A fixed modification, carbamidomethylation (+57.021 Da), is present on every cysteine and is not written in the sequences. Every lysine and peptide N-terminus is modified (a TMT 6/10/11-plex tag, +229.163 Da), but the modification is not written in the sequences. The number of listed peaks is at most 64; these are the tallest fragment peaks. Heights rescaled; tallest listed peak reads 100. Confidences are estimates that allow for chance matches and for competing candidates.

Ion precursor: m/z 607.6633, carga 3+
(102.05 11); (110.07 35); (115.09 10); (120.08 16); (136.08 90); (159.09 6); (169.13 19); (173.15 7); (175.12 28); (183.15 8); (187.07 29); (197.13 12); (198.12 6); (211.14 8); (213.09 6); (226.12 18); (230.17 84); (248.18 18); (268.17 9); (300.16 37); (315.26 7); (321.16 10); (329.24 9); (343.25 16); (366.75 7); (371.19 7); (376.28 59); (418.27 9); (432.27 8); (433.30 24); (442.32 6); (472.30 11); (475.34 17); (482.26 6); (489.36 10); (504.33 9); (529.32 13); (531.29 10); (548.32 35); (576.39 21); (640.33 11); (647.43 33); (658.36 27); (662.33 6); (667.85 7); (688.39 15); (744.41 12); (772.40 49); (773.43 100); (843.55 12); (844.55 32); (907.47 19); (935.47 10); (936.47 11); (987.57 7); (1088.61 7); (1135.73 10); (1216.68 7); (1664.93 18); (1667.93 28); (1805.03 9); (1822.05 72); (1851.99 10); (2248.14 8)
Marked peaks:
175.12,y1 +R
548.32,y4 +PIY
773.43,y6 +PQ
343.25,b1 +I
472.30,b2 +E
529.32,b3 +G
658.36,b4 +E
772.40,b5 +N
935.47,b6 +Y
321.16,y2-NH3
531.29,y4-NH3
315.26,a1
744.41,a5
907.47,a6
102.05,imm E
136.08,imm Y
230.17,cleaved tag
936.47,b6 M+1
Leading candidate: IEGENYLPQPIYR
P(correct): 99%
Other contenders: -
Modifications: only the fixed ones
Formula: C81[13C]4H130N19[15N]O24
Theoretical neutral mass: 1819.9671 Da
Precursor error: +0.5 ppm
Bonds covered: 9 of 12
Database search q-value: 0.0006
Species: Homo sapiens
Precursor neutral mass: 1819.968 Da

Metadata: Sample origin: Homo sapiens. Experimental condition: material: esophageal biopsy; multiplexed: Barrett's esophagus, paired adjacent normal and non-Barrett's control biopsies. Cleaved with trypsin. The data come from Q Exactive HF-X. Peaks come from MaxQuant's processed lists, in which most multiply charged fragments are given as 1+.